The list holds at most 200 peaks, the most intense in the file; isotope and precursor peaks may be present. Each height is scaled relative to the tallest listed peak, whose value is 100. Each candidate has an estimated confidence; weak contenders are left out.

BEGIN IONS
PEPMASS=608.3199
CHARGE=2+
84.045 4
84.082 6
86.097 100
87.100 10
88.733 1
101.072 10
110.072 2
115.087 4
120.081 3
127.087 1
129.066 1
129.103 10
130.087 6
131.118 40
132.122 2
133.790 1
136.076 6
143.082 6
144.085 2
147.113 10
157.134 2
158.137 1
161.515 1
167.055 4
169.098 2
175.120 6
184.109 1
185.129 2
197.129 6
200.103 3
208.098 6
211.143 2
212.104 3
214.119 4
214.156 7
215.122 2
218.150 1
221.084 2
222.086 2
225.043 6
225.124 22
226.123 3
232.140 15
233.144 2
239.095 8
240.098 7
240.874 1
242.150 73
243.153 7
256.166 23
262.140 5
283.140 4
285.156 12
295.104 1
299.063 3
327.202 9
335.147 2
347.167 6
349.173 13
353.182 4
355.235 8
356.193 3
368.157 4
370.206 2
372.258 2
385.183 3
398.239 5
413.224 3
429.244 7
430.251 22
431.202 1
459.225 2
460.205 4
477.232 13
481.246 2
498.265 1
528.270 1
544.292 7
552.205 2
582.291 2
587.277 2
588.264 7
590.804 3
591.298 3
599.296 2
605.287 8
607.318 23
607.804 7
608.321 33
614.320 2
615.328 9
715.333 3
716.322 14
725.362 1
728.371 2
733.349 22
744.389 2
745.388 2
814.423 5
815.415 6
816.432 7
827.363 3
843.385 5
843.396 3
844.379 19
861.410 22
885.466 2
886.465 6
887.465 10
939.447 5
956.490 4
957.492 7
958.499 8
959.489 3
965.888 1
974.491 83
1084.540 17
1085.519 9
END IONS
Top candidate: IQLQQQQSDK
Confidence: 50%
Could also be: LQLQQQQSDK, probability 50%
These differ only by I and L, which have the same mass.
Precursor neutral mass: 1214.625 Da
Peak annotations for the first candidate:
immonium L/I	86.097
y8	974.491
b2	242.150
precursor^2	608.321
y7	861.410
y6	733.349
b2-NH3	225.124
y7-NH3	844.379
y9-H2O	1084.540
y6-NH3	716.322
y3	349.173
y4	477.232
immonium Q	101.072
y1-H2O	129.103
y1	147.113
immonium L/I iso1	87.100
y9-NH3	1085.519
y5	605.287
b3	355.235
a2	214.156
b2 iso1	243.153
y5-NH3	588.264
immonium K-NH3	84.082
y1-NH3	130.087
y2	262.140
y4-NH3	460.205
immonium Q-NH3	84.045
y8-H2O	956.490
y6-H2O	715.333
internal QQQ	385.183
y7-H2O	843.396
internal QLQ	370.206
y5-H2O	587.277
y4-H2O	459.225
internal QLQQ	498.265

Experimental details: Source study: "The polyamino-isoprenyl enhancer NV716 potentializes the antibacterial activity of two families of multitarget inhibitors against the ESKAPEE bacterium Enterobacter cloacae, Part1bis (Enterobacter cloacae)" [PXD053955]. Source organism: Enterobacter cloacae. Experimental condition: strain: ATCC 23355; material: cell lysate; extract: streptavidin enrichment of click-labelled proteins. Proteins were cut into peptides with trypsin. The peptides were measured on Q Exactive Plus. Charge deconvolution was applied to those fragments whose charge was readable.